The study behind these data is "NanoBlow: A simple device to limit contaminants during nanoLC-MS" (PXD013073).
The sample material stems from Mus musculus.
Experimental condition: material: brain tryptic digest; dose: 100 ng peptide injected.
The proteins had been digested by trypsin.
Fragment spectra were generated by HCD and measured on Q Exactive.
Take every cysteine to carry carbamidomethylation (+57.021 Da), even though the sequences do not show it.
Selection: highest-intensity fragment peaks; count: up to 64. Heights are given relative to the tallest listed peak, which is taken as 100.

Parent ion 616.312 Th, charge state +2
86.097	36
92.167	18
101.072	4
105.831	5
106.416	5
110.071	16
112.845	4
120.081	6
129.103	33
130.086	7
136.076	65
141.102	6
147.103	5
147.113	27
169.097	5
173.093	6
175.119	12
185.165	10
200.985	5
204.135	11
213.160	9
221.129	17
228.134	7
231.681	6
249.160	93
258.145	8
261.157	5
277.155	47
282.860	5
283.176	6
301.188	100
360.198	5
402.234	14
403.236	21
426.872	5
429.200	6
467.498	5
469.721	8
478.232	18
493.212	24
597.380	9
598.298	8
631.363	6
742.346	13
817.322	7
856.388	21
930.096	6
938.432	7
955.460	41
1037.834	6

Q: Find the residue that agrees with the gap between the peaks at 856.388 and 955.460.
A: It works out to 99.072, which fits valine (V) (residue mass 99.068).

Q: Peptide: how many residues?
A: Number of residues: 11.

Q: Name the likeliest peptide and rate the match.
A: YIVNGSHEANK
Confidence in the match: 0.99

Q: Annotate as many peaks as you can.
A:
  249.160 a2
  136.076 imm(Y)
  277.155 b2
  955.460 y9
  86.097 imm(L/I)
  129.103 y1-H2O
  147.113 y1
  856.388 y8
  478.232 y9^2
  110.071 imm(H)
  742.346 y7
  185.165 IV-CO internal
  213.160 IV internal
  598.298 y5
  469.721 y9-NH3^2
  938.432 y9-NH3
  130.086 y1-NH3
  261.157 y2

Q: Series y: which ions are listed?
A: y1, y2, y5, y7, y8 and y9.

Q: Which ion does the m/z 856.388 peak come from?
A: The signal at m/z 856.388 corresponds to y8, namely the last 8 residues (NGSHEANK), charge 1+.

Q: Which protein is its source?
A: Eukaryotic translation initiation factor 5 (Eif5, P59325), residues 74 to 84.

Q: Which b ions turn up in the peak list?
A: b2.